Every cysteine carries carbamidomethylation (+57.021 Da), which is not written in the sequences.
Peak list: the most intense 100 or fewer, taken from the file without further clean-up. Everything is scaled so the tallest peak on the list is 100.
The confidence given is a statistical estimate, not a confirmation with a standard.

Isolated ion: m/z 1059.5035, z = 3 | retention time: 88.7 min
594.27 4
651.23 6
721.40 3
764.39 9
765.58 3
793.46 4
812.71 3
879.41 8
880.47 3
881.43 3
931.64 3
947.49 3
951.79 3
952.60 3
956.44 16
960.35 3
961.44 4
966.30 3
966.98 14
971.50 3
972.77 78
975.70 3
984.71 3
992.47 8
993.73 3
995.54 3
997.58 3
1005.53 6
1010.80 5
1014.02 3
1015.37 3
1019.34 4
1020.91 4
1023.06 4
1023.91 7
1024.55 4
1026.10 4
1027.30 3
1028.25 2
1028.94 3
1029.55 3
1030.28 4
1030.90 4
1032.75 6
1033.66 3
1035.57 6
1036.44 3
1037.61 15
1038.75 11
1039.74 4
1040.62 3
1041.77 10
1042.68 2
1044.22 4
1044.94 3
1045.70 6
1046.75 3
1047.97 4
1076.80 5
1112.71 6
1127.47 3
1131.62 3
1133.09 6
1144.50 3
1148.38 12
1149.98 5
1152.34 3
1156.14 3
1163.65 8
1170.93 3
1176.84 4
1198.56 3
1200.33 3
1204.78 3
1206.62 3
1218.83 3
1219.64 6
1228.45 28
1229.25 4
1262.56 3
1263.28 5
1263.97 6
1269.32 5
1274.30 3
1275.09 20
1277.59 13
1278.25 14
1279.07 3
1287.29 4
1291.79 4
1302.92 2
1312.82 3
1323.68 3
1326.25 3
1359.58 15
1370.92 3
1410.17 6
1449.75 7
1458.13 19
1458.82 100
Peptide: unidentified
Measured neutral mass: 3175.489 Da

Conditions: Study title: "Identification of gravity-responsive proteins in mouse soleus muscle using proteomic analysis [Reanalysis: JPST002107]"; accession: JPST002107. The analysed material came from Mus musculus. Proteolytic enzyme: trypsin. Spectra were acquired by CID fragmentation; the instrument was LTQ Orbitrap Elite. Expect fragment mass errors of up to 0.5 m/z.